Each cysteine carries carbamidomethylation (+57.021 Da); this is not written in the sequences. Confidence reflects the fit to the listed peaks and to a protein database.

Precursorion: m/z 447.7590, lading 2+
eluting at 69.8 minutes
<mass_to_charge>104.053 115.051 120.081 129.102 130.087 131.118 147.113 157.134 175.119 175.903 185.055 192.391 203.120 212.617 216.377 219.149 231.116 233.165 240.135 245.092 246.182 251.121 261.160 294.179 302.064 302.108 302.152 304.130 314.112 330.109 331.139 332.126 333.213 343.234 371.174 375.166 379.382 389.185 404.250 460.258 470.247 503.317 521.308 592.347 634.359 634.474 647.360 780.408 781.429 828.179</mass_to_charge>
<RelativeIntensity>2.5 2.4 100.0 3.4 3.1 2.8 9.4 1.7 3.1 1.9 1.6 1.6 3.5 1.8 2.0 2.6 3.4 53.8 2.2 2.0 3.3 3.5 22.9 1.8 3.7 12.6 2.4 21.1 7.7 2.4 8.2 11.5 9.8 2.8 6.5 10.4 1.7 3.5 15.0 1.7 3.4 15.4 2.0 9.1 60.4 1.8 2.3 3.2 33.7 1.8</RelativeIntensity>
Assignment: IFMVASVK
Assignment confidence: 99%
Modified residues: none | Theoretical neutral mass: 893.5045 Da | Explained intensity: 70% | Bonds covered: 7 of 7 | From protein: Cytidylate kinase (cmk, A0A3Q8CYL3) | Protein positions: 144-151 | Precursor neutral mass: 893.503 Da
Matched peaks: imm F 120.081 | y6 634.359 | a2 233.165 | y7 781.429 | b2 261.160 | y5 503.317 | y4 404.250 | y3 333.213 | y1 147.113 | MV-28 internal 203.120 | MVAS internal 389.185 | MV internal 231.116 | y1-18 129.102 | y2 246.182 | y1-17 130.087 | imm M 104.053 | MVA internal 302.152

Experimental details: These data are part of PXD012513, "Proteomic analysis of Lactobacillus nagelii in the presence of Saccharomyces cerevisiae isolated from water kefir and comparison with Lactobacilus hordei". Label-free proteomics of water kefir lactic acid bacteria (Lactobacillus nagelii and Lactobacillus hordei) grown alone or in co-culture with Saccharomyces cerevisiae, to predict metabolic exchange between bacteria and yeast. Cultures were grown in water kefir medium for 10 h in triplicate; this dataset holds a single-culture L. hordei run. Cultures TCA-precipitated, acetone washed, urea lysis with glass-bead disruption, DTT reduction, chloroacetamide alkylation, trypsin digestion, C18 desalting; nanoLC C18 120 min gradient on Q Exactive HF, data-dependent HCD, label-free. Conditions of this sample: organism: Liquorilactobacillus hordei; strain: TMW 1.1822; material: whole culture cells; treatment: none (single culture); time: 10 hour; medium: water kefir medium. enzyme=trypsin. Measured on Q Exactive HF (HCD).